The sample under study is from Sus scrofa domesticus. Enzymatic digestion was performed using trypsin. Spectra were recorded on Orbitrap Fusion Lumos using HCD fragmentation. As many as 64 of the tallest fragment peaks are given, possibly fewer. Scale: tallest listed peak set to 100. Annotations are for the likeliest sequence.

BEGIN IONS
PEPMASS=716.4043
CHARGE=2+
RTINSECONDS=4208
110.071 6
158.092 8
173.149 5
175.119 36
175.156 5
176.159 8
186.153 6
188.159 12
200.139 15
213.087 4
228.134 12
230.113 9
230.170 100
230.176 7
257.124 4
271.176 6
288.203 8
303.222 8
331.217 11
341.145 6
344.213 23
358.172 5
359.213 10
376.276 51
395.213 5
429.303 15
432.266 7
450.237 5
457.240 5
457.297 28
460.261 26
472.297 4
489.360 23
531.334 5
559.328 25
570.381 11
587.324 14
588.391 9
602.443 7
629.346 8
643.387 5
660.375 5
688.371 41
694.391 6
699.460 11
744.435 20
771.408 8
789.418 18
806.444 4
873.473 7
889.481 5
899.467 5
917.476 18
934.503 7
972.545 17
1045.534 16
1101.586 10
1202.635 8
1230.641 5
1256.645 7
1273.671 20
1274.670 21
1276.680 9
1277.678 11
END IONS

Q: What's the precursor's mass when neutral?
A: Computed: 1430.794 Da. Method: (m/z − 1.00728) × 2.

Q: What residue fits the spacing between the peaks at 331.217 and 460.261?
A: With a residue mass of 129.043, glutamate (E) matches the gap of 129.044.

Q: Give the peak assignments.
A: 175.119 y1, 288.203 y2, 643.387 y5, 744.435 y6, 873.473 y7, 972.545 y8, 1101.586 y9, 331.217 b1, 460.261 b2, 559.328 b3, 688.371 b4, 789.418 b5, 917.476 b6, 1045.534 b7, 158.092 y1-NH3, 271.176 y2-NH3, 771.408 b5-H2O, 899.467 b6-H2O, 303.222 a1, 432.266 a2, 531.334 a3, 660.375 a4, 889.481 a6, 358.172 int. TQQ, 457.240 int. TQQV, 230.170 intact tag

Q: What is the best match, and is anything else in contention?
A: (+229.16)-TEVETQQVIR
Confidence: 99%
Lower-ranked matches: none close

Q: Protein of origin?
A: 5-azacytidine-induced protein 2 (AZI2, A0A8D1BAE2), residues 140 to 149 (other genes whose proteins hold it: 1).